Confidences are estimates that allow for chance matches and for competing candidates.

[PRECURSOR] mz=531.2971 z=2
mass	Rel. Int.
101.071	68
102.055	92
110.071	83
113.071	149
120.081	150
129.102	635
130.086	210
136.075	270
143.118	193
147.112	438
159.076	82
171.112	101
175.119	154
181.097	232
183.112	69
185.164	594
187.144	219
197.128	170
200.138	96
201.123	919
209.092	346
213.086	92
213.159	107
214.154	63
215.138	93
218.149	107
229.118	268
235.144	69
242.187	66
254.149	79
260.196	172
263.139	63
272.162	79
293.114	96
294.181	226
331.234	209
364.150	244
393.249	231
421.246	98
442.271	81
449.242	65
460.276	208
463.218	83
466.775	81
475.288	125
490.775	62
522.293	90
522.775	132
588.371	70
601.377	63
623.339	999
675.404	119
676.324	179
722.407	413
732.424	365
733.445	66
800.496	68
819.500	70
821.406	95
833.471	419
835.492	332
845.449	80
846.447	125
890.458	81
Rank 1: DLTGSITNIK - confident, 99%
Formula: C45H80N12O17
Monoisotopic mass: 1060.5764 Da
Mass error: +3.0 ppm
Explained intensity: 33%
Backbone bonds with an ion: 7 of 9
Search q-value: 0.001
Measured neutral mass: 1060.580 Da
Matched peaks: 147.11 is y1 | 260.20 is y2 | 475.29 is y4 | 588.37 is y5 | 675.40 is y6 | 732.42 is y7 | 833.47 is y8 | 229.12 is b2 | 129.10 is y1-H2O | 130.09 is y1-NH3 | 242.19 is y2-H2O | 201.12 is a2 | 522.29 is precursor-H2O^2+ | 254.15 is int LTG-H2O | 272.16 is int LTG
Further peaks fit a co-eluting peptide: EPLVYEAIK (2+), giving 331.23 is y3 | 460.28 is y4 | 623.34 is y5 | 722.41 is y6 | 835.49 is y7

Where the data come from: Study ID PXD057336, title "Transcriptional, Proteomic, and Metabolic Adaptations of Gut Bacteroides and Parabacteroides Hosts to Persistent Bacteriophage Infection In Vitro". Peptides were produced with trypsin as the protease. Acquisition details: instrument Orbitrap Exploris 480, fragmentation HCD.